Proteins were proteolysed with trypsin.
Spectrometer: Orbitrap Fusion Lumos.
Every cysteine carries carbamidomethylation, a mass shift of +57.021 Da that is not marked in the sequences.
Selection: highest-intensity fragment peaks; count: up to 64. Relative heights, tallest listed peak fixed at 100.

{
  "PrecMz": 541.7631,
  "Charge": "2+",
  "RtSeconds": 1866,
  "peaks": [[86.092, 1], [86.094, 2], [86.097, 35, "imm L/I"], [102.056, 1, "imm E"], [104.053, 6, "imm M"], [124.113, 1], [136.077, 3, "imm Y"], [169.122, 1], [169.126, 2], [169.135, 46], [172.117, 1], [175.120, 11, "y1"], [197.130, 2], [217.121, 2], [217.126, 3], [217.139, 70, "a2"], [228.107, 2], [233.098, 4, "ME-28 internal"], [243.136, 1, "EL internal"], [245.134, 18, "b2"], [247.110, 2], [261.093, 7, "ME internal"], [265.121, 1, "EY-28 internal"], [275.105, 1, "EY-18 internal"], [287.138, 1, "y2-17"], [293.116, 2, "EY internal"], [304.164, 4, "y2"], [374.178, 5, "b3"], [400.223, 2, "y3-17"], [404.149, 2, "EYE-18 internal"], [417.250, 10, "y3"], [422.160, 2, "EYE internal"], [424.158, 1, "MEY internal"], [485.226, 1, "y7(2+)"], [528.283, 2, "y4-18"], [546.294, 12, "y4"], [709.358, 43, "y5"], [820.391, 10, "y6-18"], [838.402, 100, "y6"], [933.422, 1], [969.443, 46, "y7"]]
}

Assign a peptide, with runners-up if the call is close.
  IMEYELER (99%)

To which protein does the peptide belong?
BACON domain-containing protein (CTM50_06550, A0A2D3NCP6), residues 219 to 226 (other genes whose proteins hold it: 7).

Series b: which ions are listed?
b2 and b3.

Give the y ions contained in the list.
y1, y2, y3, y4, y5, y6 and y7.

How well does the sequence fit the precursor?
+0.2 ppm, based on a calculated m/z of 541.7630.